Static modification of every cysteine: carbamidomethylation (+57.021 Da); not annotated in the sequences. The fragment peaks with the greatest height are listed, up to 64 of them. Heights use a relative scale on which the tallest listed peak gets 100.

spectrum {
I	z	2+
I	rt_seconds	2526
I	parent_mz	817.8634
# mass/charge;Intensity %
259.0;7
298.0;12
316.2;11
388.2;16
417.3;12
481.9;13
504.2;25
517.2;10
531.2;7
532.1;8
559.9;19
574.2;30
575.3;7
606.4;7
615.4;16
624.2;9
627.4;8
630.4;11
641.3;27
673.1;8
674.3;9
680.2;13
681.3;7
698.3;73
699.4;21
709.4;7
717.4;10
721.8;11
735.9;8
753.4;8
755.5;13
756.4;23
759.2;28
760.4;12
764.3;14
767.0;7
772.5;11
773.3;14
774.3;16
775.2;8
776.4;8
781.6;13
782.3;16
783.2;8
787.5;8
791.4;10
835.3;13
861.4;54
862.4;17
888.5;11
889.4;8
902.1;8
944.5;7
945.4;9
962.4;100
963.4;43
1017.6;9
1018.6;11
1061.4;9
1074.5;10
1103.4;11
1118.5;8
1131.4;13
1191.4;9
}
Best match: [Gln->pyro-Glu]-QFEEGVTYGHSGNAR (0.99)
Modified residues: cyclisation to pyroglutamate on the N-terminus
Chemical formula: C70H99N21O25
Mass error: +0.1 ppm
Share of listed intensity explained: 61%
Bond coverage: 10 of 14
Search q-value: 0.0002
Protein's organism: Trypanosoma cruzi
Annotated peaks:
- y9, 962.4
- y7, 698.3
- y8, 861.4
- y9 M+1, 963.4
- b5, 574.2
- y6, 641.3
- y5, 504.2
- b7-H2O, 756.4
- y7 M+1, 699.4
- y11^2, 559.9
- y8 M+1, 862.4
- b3, 388.2
- b7, 774.3
- y9^2, 481.9
- b10, 1131.4
- y4, 417.3
- a10, 1103.4
- b4, 517.2
- y10, 1061.4
- y12^2 or y6-NH3, 624.2
- y9-NH3, 945.4
- y11, 1118.5
- b7 M+1, 775.2
- y14-H2O^2, 753.4
- y10^2, 531.2
- b2, 259.0
- y9-H2O, 944.5
- b5 M+1, 575.3

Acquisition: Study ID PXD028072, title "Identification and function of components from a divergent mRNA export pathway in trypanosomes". The sample derives from Trypanosoma cruzi Dm28c. The sample: strain: Dm28c; genotype: wild type. Peptides were generated by digestion with trypsin. The instrument was LTQ Orbitrap XL ETD. The fragment scans are low resolution (about ±0.5 m/z).